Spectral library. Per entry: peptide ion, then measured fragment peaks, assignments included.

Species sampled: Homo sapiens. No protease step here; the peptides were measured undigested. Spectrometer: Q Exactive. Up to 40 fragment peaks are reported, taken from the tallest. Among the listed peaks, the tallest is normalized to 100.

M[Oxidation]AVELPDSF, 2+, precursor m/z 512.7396
120.075(50)
166.086(83) [y1]
181.049(7)
185.092(4) [int PD-CO]
191.085(13) [a2]
207.113(11)
213.087(27) [int PD]
219.080(32) [b2]
226.119(4)
229.119(6) [int VE]
235.108(15) [y2-H2O]
253.118(43) [y2]
254.150(4) [b3-CH4SO]
282.108(9) [int PDS-H2O]
290.153(10) [a3]
300.118(18) [int PDS]
318.148(53) [b3]
342.203(9) [int VEL]
350.135(6) [y3-H2O]
372.158(15)
383.195(6) [b4-CH4SO]
386.212(5)
390.169(4)
401.183(15)
413.245(4)
419.196(5) [a4]
429.184(5) [b4-H2O]
443.195(13)
447.191(100) [b4]
461.206(15)
465.199(22) [y4]
496.276(19) [b5-CH4SO]
515.253(8)
518.189(4)
532.280(16) [a5]
542.263(6) [b5-H2O]
560.273(56) [b5]
617.260(5)
746.301(5)
772.353(4) [b7]
Match confidence: 99%

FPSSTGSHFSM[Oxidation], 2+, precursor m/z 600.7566
120.080(100) [Imm-F]
123.499(18)
129.103(34)
136.077(35)
182.082(11)
185.092(14)
185.175(12)
216.124(28)
226.156(12)
235.120(20)
245.129(21) [b2]
253.086(22) [y2]
262.119(22)
299.206(24)
330.190(11)
331.099(26)
366.697(12)
386.277(37)
426.115(13)
433.260(38)
467.241(27)
479.200(14)
493.959(28)
494.034(14)
527.221(33) [y10 2+]
558.337(13)
569.289(12)
595.399(31)
681.278(18) [y6]
701.342(20)
710.294(16)
773.349(16)
782.320(23) [y7]
791.327(16)
805.341(12)
811.355(13)
869.351(23) [y8]
875.344(23)
956.376(47) [y9]
1200.607(36)
Match confidence: 99%